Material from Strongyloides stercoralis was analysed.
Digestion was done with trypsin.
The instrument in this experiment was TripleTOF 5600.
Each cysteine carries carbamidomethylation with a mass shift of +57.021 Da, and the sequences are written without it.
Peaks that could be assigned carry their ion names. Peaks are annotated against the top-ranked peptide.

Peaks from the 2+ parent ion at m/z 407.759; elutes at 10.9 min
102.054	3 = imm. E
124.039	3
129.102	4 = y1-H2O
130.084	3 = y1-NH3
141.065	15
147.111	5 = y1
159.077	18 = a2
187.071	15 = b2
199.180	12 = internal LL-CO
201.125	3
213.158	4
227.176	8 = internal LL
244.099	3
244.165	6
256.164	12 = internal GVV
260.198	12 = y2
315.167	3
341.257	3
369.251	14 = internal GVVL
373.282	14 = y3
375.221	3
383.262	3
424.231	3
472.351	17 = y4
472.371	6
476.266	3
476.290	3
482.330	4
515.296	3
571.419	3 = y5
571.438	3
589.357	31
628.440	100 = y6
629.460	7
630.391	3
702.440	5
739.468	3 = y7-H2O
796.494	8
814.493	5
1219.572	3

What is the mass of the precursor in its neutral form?
Multiplying (m/z − 1.00728) by 2 gives a neutral mass of 813.503 Da.

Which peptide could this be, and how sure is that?
GEGVVLLK [0.99]

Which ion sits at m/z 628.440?
The ion y6 gives the peak at m/z 628.440; it corresponds to the last 6 residues (GVVLLK), charge 1+.